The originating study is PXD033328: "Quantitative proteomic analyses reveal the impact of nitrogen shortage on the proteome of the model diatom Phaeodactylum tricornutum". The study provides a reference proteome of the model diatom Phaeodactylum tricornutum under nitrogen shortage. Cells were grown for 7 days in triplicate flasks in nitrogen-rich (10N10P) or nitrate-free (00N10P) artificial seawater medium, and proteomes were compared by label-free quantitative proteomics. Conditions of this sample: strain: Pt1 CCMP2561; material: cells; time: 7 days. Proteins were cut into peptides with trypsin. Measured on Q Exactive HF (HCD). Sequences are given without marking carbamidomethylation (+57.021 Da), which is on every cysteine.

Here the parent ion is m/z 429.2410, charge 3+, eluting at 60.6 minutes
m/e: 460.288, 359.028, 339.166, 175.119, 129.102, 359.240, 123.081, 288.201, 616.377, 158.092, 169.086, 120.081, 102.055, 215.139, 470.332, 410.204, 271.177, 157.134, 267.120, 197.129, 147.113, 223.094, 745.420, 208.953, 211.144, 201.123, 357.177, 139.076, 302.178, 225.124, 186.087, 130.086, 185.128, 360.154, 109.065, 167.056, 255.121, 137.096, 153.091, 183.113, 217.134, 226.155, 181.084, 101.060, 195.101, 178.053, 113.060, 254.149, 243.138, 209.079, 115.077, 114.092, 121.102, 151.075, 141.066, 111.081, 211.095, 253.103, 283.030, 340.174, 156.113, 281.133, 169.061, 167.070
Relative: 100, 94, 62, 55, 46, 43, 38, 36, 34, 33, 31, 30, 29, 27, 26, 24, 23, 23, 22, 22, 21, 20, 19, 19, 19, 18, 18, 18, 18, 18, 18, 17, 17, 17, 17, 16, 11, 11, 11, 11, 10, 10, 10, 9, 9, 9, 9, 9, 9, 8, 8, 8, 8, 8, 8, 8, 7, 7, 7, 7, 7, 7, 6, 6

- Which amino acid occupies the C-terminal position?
  Arginine, i.e. R.

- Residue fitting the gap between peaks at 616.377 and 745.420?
  Delta = 129.043; match: glutamate (E) (residue mass 129.043).

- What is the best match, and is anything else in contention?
  ELNAIEGVTAIR
Reliability: confident

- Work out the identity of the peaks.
  460.288 y4 | 339.166 b3-H2O | 175.119 y1 | 359.240 y3 | 288.201 y2 | 616.377 y6 | 158.092 y1-NH3 | 102.055 a1 | 215.139 a2 | 410.204 b4-H2O | 271.177 y2-NH3 | 157.134 internal AI-CO | 745.420 y7 | 201.123 internal VT | 357.177 b3 | 225.124 b2-H2O | 186.087 internal NA | 185.128 internal AI | 183.113 internal VT-H2O